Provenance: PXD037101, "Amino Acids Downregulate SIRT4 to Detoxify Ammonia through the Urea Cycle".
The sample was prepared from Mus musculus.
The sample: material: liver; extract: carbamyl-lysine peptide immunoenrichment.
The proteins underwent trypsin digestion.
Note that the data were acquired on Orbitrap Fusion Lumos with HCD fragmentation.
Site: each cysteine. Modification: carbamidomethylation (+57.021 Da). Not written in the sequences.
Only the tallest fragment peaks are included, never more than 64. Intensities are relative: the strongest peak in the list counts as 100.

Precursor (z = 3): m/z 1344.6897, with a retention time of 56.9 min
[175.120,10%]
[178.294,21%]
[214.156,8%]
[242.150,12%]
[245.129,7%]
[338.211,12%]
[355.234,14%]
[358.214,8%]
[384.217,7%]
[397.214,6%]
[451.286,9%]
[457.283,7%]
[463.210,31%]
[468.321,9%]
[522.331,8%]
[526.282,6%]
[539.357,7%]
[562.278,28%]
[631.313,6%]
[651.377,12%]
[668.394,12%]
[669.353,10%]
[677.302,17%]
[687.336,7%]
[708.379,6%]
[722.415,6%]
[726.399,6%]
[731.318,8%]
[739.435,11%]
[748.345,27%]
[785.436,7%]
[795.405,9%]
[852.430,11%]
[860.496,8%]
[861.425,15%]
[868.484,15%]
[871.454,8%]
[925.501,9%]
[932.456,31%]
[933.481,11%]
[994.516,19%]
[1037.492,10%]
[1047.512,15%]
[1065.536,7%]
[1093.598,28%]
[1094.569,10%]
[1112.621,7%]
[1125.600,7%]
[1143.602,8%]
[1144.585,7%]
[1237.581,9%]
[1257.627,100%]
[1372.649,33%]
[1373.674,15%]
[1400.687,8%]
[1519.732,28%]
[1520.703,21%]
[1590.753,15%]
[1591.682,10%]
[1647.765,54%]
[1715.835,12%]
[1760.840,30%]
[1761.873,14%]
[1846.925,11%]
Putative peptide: QIILAEAEGSVPFLVSATSGTTVLGAFDPLDAIADVCQR
Posterior probability: 99%
Modified residues: only the fixed ones
Molecular formula: C178H287N45O59S
Theoretical neutral mass: 4031.0561 Da
Error: -2.2 ppm
Matched intensity: 69%
Protein match: Cysteine sulfinic acid decarboxylase (Csad, Q9DBE0)
Protein positions: 227-265
Organism: Mus musculus
Precursor neutral mass: 4031.047 Da
Residues the ladder does not order: Q1-I2, S10-V23, P29-D31, C37-Q38
Ion assignments:
| m/z | ion |
|---|---|
| 175.120 | y1+ |
| 214.156 | a2+ |
| 242.150 | b2+ |
| 245.129 | int PF |
| 338.211 | b3-NH3+ |
| 355.234 | b3+ |
| 358.214 | int PFL |
| 451.286 | b4-NH3+ |
| 457.283 | int VPFL |
| 463.210 | y3+ |
| 468.321 | b4+ |
| 522.331 | b5-NH3+ |
| 539.357 | b5+ |
| 562.278 | y4+ |
| 651.377 | b6-NH3+ |
| 668.394 | b6+ |
| 677.302 | y5+ |
| 722.415 | b7-NH3+ |
| 731.318 | y6-NH3+ |
| 739.435 | b7+ |
| 748.345 | y6+ |
| 861.425 | y7+ |
| 868.484 | b8+ |
| 925.501 | b9+ |
| 932.456 | y8+ |
| 994.516 | b10-H2O+ |
| 1093.598 | b11-H2O+ |
| 1094.569 | b11-NH3+ |
| 1257.627 | y11+ |
| 1372.649 | y12+ |
| 1519.732 | y13+ |
| 1590.753 | y14+ |
| 1647.765 | y15+ |
| 1760.840 | y16+ |